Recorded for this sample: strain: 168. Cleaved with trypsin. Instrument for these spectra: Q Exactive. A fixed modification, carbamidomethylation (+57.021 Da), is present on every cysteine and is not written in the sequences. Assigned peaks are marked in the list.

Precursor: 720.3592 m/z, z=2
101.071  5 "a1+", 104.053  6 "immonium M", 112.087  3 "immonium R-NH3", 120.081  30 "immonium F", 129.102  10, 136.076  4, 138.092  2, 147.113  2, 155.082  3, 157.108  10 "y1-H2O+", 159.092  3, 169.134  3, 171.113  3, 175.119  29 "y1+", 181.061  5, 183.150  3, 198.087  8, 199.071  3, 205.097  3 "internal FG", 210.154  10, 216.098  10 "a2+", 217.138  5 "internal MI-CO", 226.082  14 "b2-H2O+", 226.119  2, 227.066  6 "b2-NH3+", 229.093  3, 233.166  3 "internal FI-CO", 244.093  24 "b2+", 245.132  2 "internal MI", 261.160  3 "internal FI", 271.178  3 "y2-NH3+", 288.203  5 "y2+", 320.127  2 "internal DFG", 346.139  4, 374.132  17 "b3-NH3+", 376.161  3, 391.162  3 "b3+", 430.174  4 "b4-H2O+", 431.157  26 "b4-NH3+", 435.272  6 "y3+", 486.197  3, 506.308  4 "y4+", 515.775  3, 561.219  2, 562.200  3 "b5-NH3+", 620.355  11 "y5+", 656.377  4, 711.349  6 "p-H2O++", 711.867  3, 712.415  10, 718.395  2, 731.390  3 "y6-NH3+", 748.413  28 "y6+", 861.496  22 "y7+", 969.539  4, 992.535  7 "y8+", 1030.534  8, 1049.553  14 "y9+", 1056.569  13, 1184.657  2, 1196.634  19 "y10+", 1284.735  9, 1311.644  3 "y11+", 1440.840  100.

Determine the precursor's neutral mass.
1438.704 Da. Working: subtract the proton mass 1.00728 from the m/z, then multiply by 2.

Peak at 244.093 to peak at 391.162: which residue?
Observed difference: 147.069. Matching residue: phenylalanine (F). Residue mass: 147.068.

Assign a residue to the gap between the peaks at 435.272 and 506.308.
gap=71.036; residue=alanine (A); residue mass=71.037

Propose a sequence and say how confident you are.
QDFGMIQNAFIR
Estimated probability: 99%